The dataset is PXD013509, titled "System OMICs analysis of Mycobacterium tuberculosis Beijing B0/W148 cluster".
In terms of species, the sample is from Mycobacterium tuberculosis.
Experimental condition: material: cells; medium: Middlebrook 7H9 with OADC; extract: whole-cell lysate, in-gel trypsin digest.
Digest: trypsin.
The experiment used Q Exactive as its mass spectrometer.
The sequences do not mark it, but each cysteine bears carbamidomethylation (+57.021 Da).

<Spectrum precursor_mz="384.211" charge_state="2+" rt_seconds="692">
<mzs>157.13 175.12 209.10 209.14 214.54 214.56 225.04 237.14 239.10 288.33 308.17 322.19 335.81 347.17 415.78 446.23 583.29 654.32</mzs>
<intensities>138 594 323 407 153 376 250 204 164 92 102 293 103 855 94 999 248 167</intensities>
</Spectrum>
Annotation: 175.12 [y1 +R] | 347.17 [y3 +GD] | 446.23 [y4 +V] | 583.29 [y5 +H] | 654.32 [y6 +A] | 322.19 [b3 +LAH] | 157.13 [a2] | 209.10 [int. AH] | 209.14 [int. HV-CO] | 237.14 [int. HV] | 308.17 [int. AHV]
Hits:
  LAHVGDR (confidence 99%)
Calculated mass: 766.4086 Da
Measured neutral mass: 766.407 Da
Order not shown by the fragments: G5-D6